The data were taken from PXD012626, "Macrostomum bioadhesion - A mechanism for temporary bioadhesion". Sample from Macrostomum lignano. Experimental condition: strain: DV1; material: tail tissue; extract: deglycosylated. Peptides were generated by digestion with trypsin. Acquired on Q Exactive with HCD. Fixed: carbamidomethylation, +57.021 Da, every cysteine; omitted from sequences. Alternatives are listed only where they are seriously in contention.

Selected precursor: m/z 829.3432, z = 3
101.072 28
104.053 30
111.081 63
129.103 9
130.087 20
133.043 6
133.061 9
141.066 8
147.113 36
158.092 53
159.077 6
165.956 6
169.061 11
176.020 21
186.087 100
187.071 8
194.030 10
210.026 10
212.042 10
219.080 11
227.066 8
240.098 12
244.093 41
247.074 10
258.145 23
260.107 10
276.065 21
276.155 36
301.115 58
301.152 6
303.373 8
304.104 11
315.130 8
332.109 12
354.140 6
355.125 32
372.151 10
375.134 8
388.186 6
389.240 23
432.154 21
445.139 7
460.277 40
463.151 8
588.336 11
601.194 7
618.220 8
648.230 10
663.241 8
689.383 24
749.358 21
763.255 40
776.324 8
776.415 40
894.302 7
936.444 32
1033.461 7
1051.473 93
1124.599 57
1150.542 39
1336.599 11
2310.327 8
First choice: NADMSEDMQQDAVDCSTQALEK
Match confidence: almost certain
Also possible: none
Modified residues: only the fixed ones
Formula: C96H156N28O43S3
Theoretical neutral mass: 2485.0043 Da
Matched intensity: 74%
Backbone bonds with an ion: 17 of 21
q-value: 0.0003
Measured neutral mass: 2485.008 Da
Order not shown by the fragments: N1-A2, S5-E6, D11-A12
Annotation:
  147.11 y1
  276.16 y2
  389.24 y3
  460.28 y4
  588.34 y5
  689.38 y6
  776.42 y7
  936.44 y8
  1051.47 y9
  1150.54 y10
  1336.60 y12
  186.09 b2
  301.12 b3
  432.15 b4
  648.23 b6
  763.26 b7
  894.30 b8
  129.10 y1-H2O
  130.09 y1-NH3
  258.15 y2-H2O
  1033.46 y9-H2O
  169.06 b2-NH3
  158.09 a2
  159.08 internal AD-CO
  187.07 internal AD
  219.08 internal MS
  244.09 internal QD
  247.07 internal DM
  260.11 internal MQ
  276.07 internal DC
  301.15 internal TQA
  315.13 internal QDA
  332.11 internal SED
  372.15 internal QQD
  375.13 internal DMQ
  388.19 internal STQA
  463.15 internal DMSE
  101.07 immonium Q
  104.05 immonium M
  133.04 immonium C(cam)